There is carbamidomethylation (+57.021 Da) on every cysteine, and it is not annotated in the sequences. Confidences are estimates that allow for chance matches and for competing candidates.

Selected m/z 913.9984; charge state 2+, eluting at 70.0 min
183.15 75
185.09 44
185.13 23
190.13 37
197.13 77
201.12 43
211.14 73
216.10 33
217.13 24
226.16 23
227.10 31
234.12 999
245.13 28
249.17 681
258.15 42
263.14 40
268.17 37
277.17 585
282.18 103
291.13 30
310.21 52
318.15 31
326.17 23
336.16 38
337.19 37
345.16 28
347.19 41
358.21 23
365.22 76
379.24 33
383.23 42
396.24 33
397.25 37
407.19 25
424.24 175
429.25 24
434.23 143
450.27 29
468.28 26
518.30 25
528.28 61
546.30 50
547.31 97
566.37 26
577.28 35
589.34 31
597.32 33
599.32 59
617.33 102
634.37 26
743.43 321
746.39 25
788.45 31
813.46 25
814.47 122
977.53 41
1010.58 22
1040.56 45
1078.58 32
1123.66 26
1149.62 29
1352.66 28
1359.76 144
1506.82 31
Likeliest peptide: [Delta:H(2)C(2)]-TYLNWLLQRPGQSPK (very weak, 30%)
Labelled peaks: 599.32 -> b9-NH3++ | 1040.56 -> b8-H2O+ | 263.14 -> a2+ | 291.13 -> b2+ | 1123.66 -> y10+ | 226.16 -> y2-H2O+ | 1010.58 -> y9+

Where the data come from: Enzymatic digestion was performed using trypsin. The fragmentation method was HCD, and the measurements were made on Q Exactive.